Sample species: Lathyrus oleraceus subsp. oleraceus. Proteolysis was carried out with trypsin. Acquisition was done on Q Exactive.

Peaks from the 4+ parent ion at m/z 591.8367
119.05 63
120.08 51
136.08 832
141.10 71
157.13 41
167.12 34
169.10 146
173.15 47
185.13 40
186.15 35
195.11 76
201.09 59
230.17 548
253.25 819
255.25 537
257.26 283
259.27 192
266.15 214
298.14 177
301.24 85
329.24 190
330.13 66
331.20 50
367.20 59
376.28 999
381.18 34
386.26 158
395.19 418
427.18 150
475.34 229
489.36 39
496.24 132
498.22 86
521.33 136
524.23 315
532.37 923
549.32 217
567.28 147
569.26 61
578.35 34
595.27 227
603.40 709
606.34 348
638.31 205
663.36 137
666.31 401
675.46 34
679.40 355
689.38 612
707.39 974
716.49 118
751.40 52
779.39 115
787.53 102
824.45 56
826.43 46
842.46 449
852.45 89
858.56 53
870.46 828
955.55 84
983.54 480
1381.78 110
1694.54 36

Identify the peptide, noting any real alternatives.
(+229.16)-VGYGTYLPPAEEAAIAGVK(+229.16) - 99%

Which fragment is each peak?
{"376.28": "y1", "707.39": "b5", "532.37": "y3", "136.08": "Y immonium", "870.46": "b6", "603.40": "y4", "689.38": "b5-H2O", "230.17": "intact tag", "983.54": "b7", "842.46": "a6", "395.19": "internal PPAE", "679.40": "a5", "606.34": "b4", "524.23": "internal PPAEE", "475.34": "y2", "595.27": "internal PPAEEA", "549.32": "b3", "266.15": "internal PPA", "329.24": "b1", "298.14": "internal PAE", "386.26": "b2", "427.18": "internal PAEE", "169.10": "internal PA", "521.33": "a3", "716.49": "y5", "1381.78": "y12", "787.53": "y6", "852.45": "b6-H2O", "498.22": "internal PAEEA", "301.24": "a1", "955.55": "a7", "195.11": "internal PP", "141.10": "internal PA-CO", "330.13": "internal AEE", "569.26": "internal PAEEAA", "201.09": "internal AE", "858.56": "y7", "157.13": "internal AI-CO", "185.13": "internal AI", "167.12": "internal PP-CO", "578.35": "a4"}

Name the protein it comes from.
Elongation factor 1-gamma (KIW84_040009, A0A9D4X517, Pisum sativum), residues 117 to 135.

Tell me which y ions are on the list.
y1, y2, y3, y4, y5, y6, y7 and y12.